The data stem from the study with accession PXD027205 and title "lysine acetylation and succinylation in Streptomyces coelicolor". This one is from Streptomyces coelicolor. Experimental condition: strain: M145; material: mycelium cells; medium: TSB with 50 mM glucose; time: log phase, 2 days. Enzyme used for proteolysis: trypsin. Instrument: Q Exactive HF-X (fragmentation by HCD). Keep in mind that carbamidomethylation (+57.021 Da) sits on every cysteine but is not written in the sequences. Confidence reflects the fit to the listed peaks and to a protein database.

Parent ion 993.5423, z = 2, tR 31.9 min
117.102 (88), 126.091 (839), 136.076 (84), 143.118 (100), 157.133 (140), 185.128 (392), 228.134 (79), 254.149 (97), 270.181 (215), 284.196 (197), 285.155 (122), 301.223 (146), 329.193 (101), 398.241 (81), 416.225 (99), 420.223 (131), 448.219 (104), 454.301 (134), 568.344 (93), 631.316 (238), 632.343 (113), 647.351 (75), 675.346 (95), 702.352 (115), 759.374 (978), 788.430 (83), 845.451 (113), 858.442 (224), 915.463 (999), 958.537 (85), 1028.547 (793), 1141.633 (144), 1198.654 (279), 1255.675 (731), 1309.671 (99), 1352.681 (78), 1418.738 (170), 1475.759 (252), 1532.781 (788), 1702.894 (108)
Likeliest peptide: ALVK[+42.0106]GGYGGILGVGAGSASGPR, near certain
Modifications: acetylation on K4 | Formula: C87H144N26O27 | Mass error: +0.3 ppm | Matched intensity: 90% | Cleavages seen: 16 of 21 | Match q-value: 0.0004 | Protein: Probable cytosol aminopeptidase (pepA, Q9S2Q7) | Residues: 238-259 | Measured neutral mass: 1985.070 Da | Order not fixed by the main ion series: A1-L2, G16-A18, G20-R22
Peak assignments:
mz,ion
329.193,y3
416.225,y4
631.316,y7
702.352,y8
759.374,y9
858.442,y10
915.463,y11
1028.547,y12
1141.633,y13
1198.654,y14
1255.675,y15
1418.738,y16
1475.759,y17
1532.781,y18
1702.894,y19
185.128,b2
284.196,b3
454.301,b4
568.344,b6
788.430,b8
845.451,b9
958.537,b10
157.133,a2
228.134,internal-K[+42.0106]G
270.181,internal-VK[+42.0106]
285.155,internal-K[+42.0106]GG
448.219,internal-K[+42.0106]GGY
126.091,imm K(ac)-NH3
136.076,imm Y
143.118,imm K(ac)